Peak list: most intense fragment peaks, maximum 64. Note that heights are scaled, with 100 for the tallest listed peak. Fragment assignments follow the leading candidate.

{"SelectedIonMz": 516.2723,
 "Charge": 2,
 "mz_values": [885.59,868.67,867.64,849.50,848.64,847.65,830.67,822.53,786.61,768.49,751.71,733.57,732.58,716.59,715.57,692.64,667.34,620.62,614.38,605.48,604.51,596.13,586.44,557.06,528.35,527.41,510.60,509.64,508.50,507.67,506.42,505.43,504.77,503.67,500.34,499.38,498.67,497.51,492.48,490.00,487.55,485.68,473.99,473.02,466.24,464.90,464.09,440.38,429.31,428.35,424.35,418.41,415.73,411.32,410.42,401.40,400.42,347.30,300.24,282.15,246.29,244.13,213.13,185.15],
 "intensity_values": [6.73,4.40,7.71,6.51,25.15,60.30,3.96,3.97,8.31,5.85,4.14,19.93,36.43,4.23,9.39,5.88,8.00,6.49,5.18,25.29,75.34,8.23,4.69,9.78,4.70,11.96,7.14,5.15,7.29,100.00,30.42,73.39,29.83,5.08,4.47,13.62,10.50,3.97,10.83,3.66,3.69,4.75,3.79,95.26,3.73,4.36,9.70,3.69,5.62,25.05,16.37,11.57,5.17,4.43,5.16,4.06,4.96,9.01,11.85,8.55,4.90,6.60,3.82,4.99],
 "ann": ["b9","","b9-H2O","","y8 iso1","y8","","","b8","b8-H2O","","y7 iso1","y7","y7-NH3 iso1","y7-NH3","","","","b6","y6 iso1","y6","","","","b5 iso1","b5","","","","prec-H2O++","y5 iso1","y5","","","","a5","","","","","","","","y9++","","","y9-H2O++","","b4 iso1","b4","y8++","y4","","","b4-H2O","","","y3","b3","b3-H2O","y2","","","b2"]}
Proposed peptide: SPDQVSATVK
ID confidence: confident, 99%
Formula: C43H74N12O17; Theoretical neutral mass: 1030.5295 Da; Precursor mass error: +0.5 ppm; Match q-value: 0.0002; Neutral mass: 1030.530 Da; Order not fixed by the main ion series: none

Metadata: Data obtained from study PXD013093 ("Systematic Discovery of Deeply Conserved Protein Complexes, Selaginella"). Sample from Selaginella moellendorffii. Conditions of this sample: run type: fraction series; material: green tissue; extract: native protein extract, size exclusion chromatography; fraction: SEC fraction 03. Protease: trypsin. What were the spectra measured on? Orbitrap Fusion Lumos. Low-resolution MS/MS; allow 0.5 m/z on fragment masses.